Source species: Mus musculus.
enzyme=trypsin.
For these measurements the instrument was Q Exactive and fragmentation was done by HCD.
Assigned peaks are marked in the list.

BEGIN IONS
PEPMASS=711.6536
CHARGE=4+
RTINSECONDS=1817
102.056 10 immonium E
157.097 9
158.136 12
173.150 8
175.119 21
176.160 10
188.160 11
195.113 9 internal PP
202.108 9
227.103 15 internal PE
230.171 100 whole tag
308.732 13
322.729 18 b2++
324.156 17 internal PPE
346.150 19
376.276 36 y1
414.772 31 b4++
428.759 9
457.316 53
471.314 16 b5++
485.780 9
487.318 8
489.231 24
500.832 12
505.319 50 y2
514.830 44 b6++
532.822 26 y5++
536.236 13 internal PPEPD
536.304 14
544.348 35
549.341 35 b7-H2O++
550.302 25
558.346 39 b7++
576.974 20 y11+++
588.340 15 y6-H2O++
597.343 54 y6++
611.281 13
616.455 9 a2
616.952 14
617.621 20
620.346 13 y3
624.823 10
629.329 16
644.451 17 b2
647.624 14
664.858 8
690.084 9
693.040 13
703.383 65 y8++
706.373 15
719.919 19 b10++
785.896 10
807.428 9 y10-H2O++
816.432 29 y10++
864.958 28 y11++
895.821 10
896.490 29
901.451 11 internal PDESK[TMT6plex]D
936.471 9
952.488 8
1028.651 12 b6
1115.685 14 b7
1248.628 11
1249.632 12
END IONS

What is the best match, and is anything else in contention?
[TMT6plex]-GK[TMT6plex]PSISSPPEPDESK[TMT6plex]DEK[TMT6plex] (confidence 99%)

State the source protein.
Transforming, acidic coiled-coil containing protein 2 (Tacc2, E9Q8T1), residues 1722 to 1739.

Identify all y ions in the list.
y1, y2, y3, y5, y6, y8, y10 and y11.

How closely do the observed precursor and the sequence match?
The calculated value is m/z 711.6507, and the resulting error is +4.1 ppm.